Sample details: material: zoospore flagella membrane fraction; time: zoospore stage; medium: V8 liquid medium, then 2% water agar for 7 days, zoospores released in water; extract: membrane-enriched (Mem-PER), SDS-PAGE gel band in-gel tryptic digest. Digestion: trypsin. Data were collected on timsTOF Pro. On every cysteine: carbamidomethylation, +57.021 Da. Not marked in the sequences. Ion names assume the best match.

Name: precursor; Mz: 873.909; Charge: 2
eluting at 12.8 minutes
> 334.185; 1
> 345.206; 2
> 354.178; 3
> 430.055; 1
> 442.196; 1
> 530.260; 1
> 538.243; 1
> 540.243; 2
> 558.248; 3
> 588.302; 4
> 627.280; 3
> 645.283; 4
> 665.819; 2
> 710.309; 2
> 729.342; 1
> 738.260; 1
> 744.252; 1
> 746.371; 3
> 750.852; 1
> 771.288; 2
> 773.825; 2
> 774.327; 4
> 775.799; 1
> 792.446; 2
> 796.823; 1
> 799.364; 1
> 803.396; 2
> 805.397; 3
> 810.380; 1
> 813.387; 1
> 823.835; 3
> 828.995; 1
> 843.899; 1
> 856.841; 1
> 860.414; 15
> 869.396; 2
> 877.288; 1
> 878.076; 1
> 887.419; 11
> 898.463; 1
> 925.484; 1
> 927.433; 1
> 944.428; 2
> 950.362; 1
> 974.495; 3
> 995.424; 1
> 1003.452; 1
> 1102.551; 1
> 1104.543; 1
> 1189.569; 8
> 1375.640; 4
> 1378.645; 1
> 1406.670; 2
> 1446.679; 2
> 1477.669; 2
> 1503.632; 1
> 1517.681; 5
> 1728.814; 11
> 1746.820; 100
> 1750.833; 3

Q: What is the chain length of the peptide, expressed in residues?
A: Its length is 20 residues.

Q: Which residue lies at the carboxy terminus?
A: K, that is, lysine.

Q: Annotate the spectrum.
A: 588.302 is y6+ | 746.371 is y8+ | 803.396 is y9+ | 860.414 is y10+ | 1102.551 is y12+ | 1189.569 is y13+ | 1375.640 is y15+ | 1446.679 is y16+ | 1517.681 is y17+ | 558.248 is b7+ | 645.283 is b8+ | 774.327 is b9+ | 887.419 is b10+ | 944.428 is b11+ | 1503.632 is b18+ | 729.342 is y8-NH3+ | 750.852 is y17-NH3++ | 354.178 is b5-H2O+ | 540.243 is b7-H2O+ | 627.280 is b8-H2O+ | 869.396 is b10-H2O+ | 530.260 is a7+ | 1746.820 is precursor+

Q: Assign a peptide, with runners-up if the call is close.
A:
1) GATAAGESELGGGTGADTPK	0.99

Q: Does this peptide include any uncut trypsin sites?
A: No missed cleavages.

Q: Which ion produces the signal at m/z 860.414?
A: m/z 860.414: y10+, the last 10 residues (GGGTGADTPK), charge 1+.

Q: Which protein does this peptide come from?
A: EGF-like domain-containing protein (AM587_10006940, A0A0W8D3K2), residues 311 to 330 (shared; other genes: 1).

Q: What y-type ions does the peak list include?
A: y6, y8, y9, y10, y12, y13, y15, y16 and y17.